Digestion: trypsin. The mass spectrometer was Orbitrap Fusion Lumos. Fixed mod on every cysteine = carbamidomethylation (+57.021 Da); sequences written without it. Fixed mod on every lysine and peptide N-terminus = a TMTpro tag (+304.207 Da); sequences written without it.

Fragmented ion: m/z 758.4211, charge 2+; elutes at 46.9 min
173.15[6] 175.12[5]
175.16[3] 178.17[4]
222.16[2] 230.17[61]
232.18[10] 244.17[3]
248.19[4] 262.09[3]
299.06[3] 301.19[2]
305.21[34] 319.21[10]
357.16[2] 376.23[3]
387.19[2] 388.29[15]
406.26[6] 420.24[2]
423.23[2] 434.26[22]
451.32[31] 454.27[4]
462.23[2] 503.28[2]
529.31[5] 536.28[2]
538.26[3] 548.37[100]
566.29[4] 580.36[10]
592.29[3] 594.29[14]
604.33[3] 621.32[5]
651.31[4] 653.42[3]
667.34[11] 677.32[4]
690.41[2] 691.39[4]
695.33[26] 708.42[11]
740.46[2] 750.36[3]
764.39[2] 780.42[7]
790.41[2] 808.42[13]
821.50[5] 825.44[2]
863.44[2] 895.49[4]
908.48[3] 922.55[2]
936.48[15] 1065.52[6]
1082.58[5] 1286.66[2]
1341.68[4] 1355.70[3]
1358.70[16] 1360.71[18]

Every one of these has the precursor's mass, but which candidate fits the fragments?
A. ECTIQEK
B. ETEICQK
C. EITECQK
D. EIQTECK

ECTIQEK, candidate A. Matching b and y ions: 12 for A, 4 for B, 4 for C and 4 for D.

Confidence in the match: 99%
Ion assignments: 305.21: cleaved tag, 451.32: y1, 695.33: b3, 434.26: b1, 936.48: b5, 594.29: b2, 808.42: b4, 667.34: a3, 708.42: y3, 580.36: y2, 780.42: a4, 1065.52: b6, 406.26: a1, 821.50: y4, 1082.58: y6, 691.39: y3-NH3, 566.29: a2, 677.32: b3-H2O, 908.48: a5, 790.41: b4-H2O, 690.41: y3-H2O, 922.55: y5